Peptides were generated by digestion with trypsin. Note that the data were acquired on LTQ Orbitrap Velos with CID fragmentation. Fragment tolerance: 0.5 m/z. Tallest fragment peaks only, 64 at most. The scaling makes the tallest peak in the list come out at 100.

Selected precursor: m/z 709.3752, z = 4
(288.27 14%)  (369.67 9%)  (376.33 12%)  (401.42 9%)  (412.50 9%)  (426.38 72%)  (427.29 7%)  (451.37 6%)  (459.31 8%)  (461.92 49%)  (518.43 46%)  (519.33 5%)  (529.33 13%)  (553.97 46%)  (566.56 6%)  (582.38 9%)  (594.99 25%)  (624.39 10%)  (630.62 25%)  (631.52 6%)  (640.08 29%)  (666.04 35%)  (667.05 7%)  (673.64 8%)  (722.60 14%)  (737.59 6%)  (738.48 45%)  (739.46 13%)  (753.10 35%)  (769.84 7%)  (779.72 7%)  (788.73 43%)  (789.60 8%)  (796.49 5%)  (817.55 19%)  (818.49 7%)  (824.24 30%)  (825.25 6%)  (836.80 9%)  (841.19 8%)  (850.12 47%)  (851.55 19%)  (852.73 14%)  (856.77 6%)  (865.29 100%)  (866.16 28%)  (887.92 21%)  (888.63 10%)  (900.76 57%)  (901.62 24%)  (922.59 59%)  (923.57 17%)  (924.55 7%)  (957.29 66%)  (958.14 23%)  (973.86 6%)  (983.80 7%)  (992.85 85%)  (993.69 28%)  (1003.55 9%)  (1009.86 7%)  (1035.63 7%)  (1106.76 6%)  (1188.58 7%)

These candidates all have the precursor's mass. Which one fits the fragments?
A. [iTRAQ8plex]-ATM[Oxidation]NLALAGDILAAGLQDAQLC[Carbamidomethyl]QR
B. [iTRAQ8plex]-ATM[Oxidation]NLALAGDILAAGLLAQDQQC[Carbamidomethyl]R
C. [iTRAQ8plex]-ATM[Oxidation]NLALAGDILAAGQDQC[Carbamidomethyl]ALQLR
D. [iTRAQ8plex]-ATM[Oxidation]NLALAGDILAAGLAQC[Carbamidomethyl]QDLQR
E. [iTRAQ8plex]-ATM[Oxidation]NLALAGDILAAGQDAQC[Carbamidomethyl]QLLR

Candidate E, [iTRAQ8plex]-ATM[Oxidation]NLALAGDILAAGQDAQC[Carbamidomethyl]QLLR. Matched b and y ions by option: 19 for A, 18 for B, 22 for C, 18 for D and 24 for E.

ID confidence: very high, 99%
Ion assignments: {"y16^2": 865.29, "y19^2": 992.85, "y18^2": 957.29, "b6": 922.59, "y17^2": 900.76, "b4": 738.48, "b13^2": 788.73, "y12^2": 666.04, "b12^2": 753.10, "b14^2": 824.24, "b10^2": 640.08, "y11^2": 630.62, "y10^2": 594.99, "y6": 817.55, "b5": 851.55, "b6 13C": 923.57, "y2": 288.27, "y13^2": 722.60, "b4 13C": 739.46, "y4": 529.33, "b1": 376.33, "b3": 624.39, "y7": 888.63, "y3": 401.42, "y8": 1003.55, "y15^2": 836.80, "b2-H2O": 459.31, "y10": 1188.58, "y6 13C": 818.49, "b7": 1035.63, "y19-H2O^2": 983.80, "b18^2": 1009.86, "y9^2": 566.56, "b8": 1106.76}